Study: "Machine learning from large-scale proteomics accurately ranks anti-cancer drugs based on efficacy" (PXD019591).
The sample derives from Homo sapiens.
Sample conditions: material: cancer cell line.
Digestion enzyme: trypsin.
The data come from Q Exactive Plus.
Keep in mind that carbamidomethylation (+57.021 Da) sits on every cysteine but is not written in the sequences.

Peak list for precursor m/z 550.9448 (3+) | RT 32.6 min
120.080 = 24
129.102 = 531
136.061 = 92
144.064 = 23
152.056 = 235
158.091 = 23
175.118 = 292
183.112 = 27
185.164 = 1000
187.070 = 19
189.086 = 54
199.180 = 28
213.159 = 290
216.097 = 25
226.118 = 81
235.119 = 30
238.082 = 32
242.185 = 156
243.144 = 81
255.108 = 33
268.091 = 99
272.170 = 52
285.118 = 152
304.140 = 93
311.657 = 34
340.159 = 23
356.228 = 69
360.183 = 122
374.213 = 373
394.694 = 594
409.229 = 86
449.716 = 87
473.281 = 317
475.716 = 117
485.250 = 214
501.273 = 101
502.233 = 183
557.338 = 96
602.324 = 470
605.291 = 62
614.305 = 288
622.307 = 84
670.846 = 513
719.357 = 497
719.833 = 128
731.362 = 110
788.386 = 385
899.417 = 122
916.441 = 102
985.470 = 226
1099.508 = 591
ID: VILKNS[+79.9663]QGEEVAQR, confident
Calculated monoisotopic mass: 1649.8138 Da
Explained intensity: 66%
Bond coverage: 8 of 13
Observed mass: 1649.813 Da
Annotation: 175.118 is y1; 374.213 is y3; 473.281 is y4; 602.324 is y5; 731.362 is y6; 788.386 is y7; 394.694 is y7++; 916.441 is y8; 719.833 is y12++; 213.159 is b2; 158.091 is y1-NH3; 899.417 is y8-NH3; 449.716 is y8-H2O++; 985.470 is y9-H3PO4; 1099.508 is y10-H3PO4; 614.305 is y11-H3PO4++; 670.846 is y12-H3PO4++; 185.164 is a2; 187.070 is internal GE; 242.185 is internal LK; 243.144 is internal KN; 356.228 is internal LKN